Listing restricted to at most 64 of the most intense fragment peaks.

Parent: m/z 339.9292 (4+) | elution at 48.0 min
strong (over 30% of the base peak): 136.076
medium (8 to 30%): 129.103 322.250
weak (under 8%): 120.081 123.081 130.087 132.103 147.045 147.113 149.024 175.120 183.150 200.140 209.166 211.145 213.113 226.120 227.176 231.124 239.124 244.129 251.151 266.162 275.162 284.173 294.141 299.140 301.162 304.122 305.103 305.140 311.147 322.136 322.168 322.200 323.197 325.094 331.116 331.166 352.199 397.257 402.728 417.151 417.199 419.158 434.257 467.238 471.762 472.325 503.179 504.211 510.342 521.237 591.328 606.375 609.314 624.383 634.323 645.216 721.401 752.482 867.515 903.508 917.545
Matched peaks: 129.10 [y1-H2O]; 130.09 [y1-NH3]; 136.08 [imm Y]; 147.11 [y1]; 227.18 [II internal]; 244.13 [DK internal]; 251.15 [IH internal]; 266.16 [y2-H2O]; 284.17 [y2]; 299.14 [a2]; 397.26 [y3]; 434.26 [y7++]; 510.34 [y4]; 521.24 [YDKN internal]; 624.38 [y5]; 752.48 [y6]; 867.52 [y7]
Matches:
1. YYYDKNIIHK (prob. 99%)
Precursor error: +0.2 ppm; Explained intensity: 60%; Stretches of unproven order: none

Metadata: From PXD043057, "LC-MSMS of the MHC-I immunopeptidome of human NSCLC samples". The sample derives from Homo sapiens. Sample details: material: lung tumor tissue; clinical group: non-small cell lung carcinoma; extract: MHC class I immunoprecipitation (W6/32), eluted peptides. There was no protease digestion in this experiment. Spectra were acquired on orbitrap.